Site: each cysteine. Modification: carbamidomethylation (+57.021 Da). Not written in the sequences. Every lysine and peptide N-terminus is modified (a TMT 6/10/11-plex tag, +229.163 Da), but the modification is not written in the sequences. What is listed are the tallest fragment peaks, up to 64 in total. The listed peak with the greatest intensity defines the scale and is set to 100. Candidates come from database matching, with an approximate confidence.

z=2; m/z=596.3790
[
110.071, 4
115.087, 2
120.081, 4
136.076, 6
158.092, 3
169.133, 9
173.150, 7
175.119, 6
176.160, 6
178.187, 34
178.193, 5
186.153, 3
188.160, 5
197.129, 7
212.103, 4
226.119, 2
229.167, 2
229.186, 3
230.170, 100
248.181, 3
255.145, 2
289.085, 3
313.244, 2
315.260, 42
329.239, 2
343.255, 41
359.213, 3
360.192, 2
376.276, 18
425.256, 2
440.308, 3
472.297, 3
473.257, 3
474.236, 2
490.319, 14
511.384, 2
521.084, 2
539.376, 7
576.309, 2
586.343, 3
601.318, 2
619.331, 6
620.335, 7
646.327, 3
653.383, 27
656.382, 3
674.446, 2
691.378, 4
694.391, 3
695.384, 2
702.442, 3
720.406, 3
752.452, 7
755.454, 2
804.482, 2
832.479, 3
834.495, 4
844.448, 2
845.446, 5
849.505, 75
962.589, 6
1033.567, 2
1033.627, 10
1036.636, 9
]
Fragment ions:
- 230.170: whole tag
- 849.505: y(6)
- 315.260: a(1)
- 343.255: b(1)
- 653.383: y(4)
- 376.276: y(1)
- 490.319: y(3)
- 169.133: int. PV-CO
- 752.452: y(5)
- 197.129: int. PV
- 539.376: b(3)
- 136.076: immonium Y
- 832.479: y(6)-NH3
- 702.442: b(4)
- 440.308: b(2)
- 474.236: int. PVYGG
- 511.384: a(3)
- 674.446: a(4)
- 360.192: int. PVY
- 425.256: y(6)++
Ranking:
1. IPVYGGK, probability 95%
Bond coverage: 5 of 6 | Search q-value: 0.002 | Source protein: Collagen alpha-1(XIV) chain (COL14A1, Q05707) | Observed mass: 1190.743 Da | Specificity: one end was not made by the enzyme

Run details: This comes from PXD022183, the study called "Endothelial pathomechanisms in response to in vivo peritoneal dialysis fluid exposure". Organism of origin: Homo sapiens. The peptides result from digestion with trypsin. Instrument = Q Exactive; fragmentation = HCD.